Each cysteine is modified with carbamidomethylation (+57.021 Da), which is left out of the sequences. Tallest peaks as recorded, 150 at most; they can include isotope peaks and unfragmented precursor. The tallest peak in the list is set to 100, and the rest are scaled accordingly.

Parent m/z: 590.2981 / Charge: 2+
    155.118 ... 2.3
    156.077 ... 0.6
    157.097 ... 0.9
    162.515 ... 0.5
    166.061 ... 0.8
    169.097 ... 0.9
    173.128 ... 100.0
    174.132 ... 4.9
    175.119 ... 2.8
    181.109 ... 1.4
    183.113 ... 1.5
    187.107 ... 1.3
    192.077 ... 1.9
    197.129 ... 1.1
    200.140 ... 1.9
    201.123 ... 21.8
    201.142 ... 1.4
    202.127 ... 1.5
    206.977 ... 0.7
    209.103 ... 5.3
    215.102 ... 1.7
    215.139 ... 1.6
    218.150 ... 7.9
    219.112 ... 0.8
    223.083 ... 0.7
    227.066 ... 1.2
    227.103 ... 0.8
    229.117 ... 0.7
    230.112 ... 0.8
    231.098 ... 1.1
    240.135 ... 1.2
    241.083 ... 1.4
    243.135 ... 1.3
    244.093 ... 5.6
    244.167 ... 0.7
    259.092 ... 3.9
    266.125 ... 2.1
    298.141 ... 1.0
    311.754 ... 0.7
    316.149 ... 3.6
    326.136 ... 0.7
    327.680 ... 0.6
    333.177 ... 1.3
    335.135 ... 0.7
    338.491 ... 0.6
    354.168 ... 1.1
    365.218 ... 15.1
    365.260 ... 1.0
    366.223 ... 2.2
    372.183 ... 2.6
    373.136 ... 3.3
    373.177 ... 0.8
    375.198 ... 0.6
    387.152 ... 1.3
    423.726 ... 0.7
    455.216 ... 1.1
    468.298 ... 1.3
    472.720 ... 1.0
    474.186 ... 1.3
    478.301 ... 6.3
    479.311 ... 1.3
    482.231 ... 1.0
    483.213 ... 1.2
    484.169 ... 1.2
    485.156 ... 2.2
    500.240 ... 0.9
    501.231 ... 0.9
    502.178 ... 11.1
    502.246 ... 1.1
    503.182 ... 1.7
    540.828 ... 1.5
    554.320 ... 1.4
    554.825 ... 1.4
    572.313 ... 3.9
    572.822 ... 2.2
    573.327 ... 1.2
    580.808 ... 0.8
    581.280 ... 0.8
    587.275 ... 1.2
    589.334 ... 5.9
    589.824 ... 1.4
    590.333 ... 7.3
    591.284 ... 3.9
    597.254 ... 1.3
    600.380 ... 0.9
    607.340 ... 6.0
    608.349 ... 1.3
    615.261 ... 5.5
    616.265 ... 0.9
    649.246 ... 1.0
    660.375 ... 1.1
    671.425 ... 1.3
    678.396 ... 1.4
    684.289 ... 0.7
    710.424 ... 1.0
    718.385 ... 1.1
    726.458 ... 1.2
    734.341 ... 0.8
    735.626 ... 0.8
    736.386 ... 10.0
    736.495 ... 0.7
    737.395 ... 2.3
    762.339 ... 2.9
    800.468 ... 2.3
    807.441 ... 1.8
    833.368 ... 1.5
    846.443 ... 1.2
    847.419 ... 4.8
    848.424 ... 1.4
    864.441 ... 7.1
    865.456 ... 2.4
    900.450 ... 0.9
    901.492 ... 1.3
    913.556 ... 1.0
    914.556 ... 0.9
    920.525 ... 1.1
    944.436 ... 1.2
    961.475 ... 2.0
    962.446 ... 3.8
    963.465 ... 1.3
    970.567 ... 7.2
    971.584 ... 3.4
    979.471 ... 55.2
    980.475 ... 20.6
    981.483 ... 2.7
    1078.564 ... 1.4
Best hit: TVDQEEIFAK
P(correct): 99%
Explained intensity: 70%
Bond coverage: 7 of 9
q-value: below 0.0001
Order not fixed by the main ion series: T1-V2, A9-K10
Peak identities: 173.128: a(2)+; 979.471: y(8)+; 201.123: b(2)+; 980.475: y(8)+ 13C; 365.218: y(3)+; 502.178: internal DQEE; 736.386: y(6)+; 218.150: y(2)+; 864.441: y(7)+; 478.301: y(4)+; 607.340: y(5)+; 244.093: internal DQ; 174.132: a(2)+ 13C; 847.419: y(7)-NH3+; 259.092: internal EE; 962.446: b(8)+; 316.149: b(3)+; 373.136: internal DQE; 981.483: y(8)+ 13C2; 737.395: y(6)+ 13C; 366.223: y(3)+ 13C; 200.140: y(2)-H2O+; 503.182: internal DQEE 13C; 215.102: internal VD; 215.139: internal EI-CO; 202.127: b(2)+ 13C; 183.113: b(2)-H2O+; 848.424: y(7)-NH3+ 13C; 241.083: internal EE-H2O; 608.349: y(5)+ 13C; 187.107: internal VD-CO; 243.135: internal EI; 387.152: internal QEE; 944.436: b(8)-H2O+; 231.098: internal EE-CO; 298.141: b(3)-H2O+; 219.112: internal FA; 684.289: b(6)-H2O+

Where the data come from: organism=Aquifex aeolicus. Sample details: strain: VF5; material: cells; medium: SME mineral medium with thiosulfate under H2/CO2; time: late exponential phase; extract: total protein extract (5% SDS), S-Trap digestion. Digest: trypsin. Peptides were fragmented with HCD and the spectra were recorded on Q Exactive.